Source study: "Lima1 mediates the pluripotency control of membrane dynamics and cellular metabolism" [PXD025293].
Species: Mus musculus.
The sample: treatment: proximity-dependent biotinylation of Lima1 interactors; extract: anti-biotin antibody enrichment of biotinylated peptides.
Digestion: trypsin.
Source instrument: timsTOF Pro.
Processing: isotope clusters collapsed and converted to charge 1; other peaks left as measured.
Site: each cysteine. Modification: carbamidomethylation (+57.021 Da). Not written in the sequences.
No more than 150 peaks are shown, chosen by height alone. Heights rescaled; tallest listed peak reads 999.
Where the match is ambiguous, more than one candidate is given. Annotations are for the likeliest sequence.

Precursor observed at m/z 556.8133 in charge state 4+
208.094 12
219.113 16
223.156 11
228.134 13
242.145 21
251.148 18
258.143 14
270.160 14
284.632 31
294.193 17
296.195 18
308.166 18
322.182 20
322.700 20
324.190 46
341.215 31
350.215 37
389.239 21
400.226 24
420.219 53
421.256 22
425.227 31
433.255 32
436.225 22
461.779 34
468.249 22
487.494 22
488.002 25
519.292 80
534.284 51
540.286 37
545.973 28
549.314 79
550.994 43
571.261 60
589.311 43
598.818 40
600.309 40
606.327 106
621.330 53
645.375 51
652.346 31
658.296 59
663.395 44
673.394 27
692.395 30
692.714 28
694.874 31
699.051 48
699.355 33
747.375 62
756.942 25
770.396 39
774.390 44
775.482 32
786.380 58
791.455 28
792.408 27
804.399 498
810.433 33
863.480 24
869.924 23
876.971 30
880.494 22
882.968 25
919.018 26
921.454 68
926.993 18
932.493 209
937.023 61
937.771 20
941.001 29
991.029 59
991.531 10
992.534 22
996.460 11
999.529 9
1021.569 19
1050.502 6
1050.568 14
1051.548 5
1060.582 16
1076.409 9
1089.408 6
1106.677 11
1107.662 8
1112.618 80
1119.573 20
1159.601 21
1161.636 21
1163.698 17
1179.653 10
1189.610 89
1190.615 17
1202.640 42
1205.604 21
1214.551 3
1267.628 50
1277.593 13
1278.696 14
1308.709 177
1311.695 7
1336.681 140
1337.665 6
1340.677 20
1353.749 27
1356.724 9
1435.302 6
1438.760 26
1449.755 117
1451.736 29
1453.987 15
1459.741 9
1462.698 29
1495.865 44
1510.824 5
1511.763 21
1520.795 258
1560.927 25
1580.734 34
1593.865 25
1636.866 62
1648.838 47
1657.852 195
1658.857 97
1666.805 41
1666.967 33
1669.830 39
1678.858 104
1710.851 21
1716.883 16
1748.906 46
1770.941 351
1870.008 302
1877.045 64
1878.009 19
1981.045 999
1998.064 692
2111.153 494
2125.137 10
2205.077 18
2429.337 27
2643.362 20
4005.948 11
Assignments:
1981.045	y17-NH3
1998.064	y17
804.399	y7
2111.153	y18
1770.941	y15
1870.008	y16
1520.795	y13
932.493	y8
1657.852	y14
1336.681	y11
1449.755	y12
1658.857	y14 iso1
1189.610	y10
1112.618	parent(2+)
747.375	y6
991.029	y17-NH3(2+)
786.380	y7-H2O
600.309	y5
350.215	int(VLH)
775.482	b7
341.215	int(LQV)
876.971	y15-H2O(2+)
421.256	int(VLHA)
926.993	y16-NH3(2+)
251.148	int(LH)
1190.615	y10 iso1
219.113	int(FA)
228.134	int(QV)
223.156	int(LH-CO)
1106.677	b10
991.531	y17-NH3(2+) iso1
999.529	y17(2+)
Best hit: LLQVLHALFAWKGFTHQSK (confidence 0.99)
Theoretical neutral mass: 2223.2317 Da | Mass error: -3.4 ppm | Protein: Fanconi anemia group D2 protein homolog (Fancd2, Q80V62) | Residues: 1063-1081 | Taxon: Mus musculus